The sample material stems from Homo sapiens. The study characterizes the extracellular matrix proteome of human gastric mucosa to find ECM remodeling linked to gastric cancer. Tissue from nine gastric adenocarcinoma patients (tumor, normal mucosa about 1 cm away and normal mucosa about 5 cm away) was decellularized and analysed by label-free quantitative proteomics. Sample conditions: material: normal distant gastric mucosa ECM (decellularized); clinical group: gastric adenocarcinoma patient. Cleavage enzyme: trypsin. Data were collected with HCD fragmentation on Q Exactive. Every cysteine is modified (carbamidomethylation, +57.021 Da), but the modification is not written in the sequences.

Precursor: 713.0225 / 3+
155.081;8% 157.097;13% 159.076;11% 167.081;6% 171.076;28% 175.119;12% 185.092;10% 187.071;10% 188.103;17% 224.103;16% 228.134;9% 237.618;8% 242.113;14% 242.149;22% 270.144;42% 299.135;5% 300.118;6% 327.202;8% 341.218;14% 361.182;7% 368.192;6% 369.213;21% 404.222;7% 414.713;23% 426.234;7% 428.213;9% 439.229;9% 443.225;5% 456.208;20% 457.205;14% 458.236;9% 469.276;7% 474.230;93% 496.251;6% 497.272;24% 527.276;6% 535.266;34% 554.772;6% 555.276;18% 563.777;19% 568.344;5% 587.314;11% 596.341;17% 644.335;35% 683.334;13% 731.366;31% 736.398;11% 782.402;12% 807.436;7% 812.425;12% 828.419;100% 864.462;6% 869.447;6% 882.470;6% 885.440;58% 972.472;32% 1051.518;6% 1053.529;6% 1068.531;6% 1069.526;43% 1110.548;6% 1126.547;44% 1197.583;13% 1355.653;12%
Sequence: GEP(ox)GVVGAVGTAGPSGPSGLP(ox)GER - 90%
Calculated mass: 2136.0447 Da
Error: +0.4 ppm
Explained intensity: 83%
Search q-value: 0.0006
Taxon: Homo sapiens
Stretches of unproven order: G1-E2, G4-V5, G7-A8, G10-T11, G22-E23
Fragment matches: y8+ (828.419); y4+ (474.230); y9+ (885.440); y12+ (1126.547); y11+ (1069.526); int P(ox)GV (270.144); y6+ (644.335); y11++ (535.266); y10+ (972.472); y7+ (731.366); int P(ox)G (171.076); int P(ox)GVVGA (497.272); y8++ (414.713); int P(ox)GVV (369.213); b5+ (456.208); y12++ (563.777); b6+ (555.276); int GPS-H2O (224.103); y4-NH3+ (457.205); int GPS (242.113); b8+ (683.334); y13+ (1197.583); int GV (157.097); y1+ (175.119); y15+ (1355.653); b9+ (782.402); a2+ (159.076); y5+ (587.314); b2+ (187.071); int PS (185.092); a5+ (428.213); int VGA (228.134); int VVGA (327.202); y4++ (237.618); int GP (155.081); int P(ox)GVVG (426.234); y3+ (361.182); y12-H2O++ (554.772); b13+ (1068.531); int PS-H2O (167.081); b3+ (300.118); y11-H2O+ (1051.518); y9++ (443.225); int GPSG (299.135)